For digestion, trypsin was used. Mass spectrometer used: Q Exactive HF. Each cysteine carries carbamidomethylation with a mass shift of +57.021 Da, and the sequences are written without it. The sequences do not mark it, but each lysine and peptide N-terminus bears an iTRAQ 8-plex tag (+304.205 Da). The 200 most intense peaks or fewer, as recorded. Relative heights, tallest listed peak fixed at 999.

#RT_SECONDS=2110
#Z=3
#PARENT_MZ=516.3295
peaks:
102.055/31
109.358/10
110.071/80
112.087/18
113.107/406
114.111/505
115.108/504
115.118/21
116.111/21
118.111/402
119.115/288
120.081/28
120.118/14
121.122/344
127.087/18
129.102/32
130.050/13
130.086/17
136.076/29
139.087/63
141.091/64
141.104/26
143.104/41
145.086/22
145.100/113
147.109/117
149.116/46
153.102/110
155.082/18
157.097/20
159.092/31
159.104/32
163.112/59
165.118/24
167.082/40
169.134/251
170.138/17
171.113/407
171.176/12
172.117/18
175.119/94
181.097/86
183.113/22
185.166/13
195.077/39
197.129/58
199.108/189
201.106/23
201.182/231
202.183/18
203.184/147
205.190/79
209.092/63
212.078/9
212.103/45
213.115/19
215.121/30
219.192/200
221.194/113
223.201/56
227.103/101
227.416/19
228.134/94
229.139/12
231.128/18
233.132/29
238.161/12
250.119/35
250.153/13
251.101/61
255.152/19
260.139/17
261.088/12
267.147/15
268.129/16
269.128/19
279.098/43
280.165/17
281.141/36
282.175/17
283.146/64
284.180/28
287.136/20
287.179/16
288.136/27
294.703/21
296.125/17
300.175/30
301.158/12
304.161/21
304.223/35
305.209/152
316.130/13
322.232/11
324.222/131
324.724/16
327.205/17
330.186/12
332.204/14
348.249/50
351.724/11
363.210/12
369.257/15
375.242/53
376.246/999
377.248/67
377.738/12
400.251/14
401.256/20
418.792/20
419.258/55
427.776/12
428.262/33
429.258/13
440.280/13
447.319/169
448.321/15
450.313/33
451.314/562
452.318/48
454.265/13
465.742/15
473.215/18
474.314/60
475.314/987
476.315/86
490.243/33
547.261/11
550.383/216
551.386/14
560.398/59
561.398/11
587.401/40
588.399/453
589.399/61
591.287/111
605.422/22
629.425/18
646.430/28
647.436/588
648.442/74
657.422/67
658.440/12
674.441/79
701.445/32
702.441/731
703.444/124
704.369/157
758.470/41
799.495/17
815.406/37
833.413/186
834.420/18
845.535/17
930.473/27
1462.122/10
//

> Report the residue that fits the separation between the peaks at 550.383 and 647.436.
The residue matching the gap of 97.053 is proline (P), residue mass 97.053.

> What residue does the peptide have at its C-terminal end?
Lysine, written K.

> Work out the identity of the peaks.
451.314 y1, 550.383 y2, 647.436 y3, 324.222 y3++, 845.535 y5, 376.246 b1, 475.314 b2, 588.399 b3, 702.441 b4, 799.495 b5, 629.425 y3-H2O, 348.249 a1, 447.319 a2, 560.398 a3, 674.441 a4, 169.134 internal-PV-CO, 171.113 internal-PT-CO, 181.097 internal-PT-H2O, 197.129 internal-PV, 199.108 internal-PT, 212.103 internal-NP, 228.134 internal-LN, 305.209 whole tag, 113.107 reporter, 114.111 reporter, 115.108 reporter, 115.118 reporter, 116.111 reporter, 118.111 reporter, 119.115 reporter, 120.118 reporter, 121.122 reporter, 170.138 internal-PV-CO 13C, 172.117 internal-PT-CO 13C, 229.139 internal-LN 13C, 324.724 y3++ 13C, 377.248 b1 13C, 448.321 a2 13C, 452.318 y1 13C, 476.315 b2 13C, 551.386 y2 13C, 561.398 a3 13C, 589.399 b3 13C, 648.442 y3 13C, 703.444 b4 13C

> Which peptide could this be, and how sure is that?
AVLNPTPVK
Confidence: 0.99
Alternative assignments: none found

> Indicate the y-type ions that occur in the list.
y1, y2, y3 and y5.

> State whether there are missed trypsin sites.
Zero.

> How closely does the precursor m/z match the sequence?
Calculated m/z: 516.3307; error: -2.4 ppm.

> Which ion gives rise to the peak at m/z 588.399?
You are looking at b3 at m/z 588.399, which corresponds to the first 3 residues (AVL), charge 1+.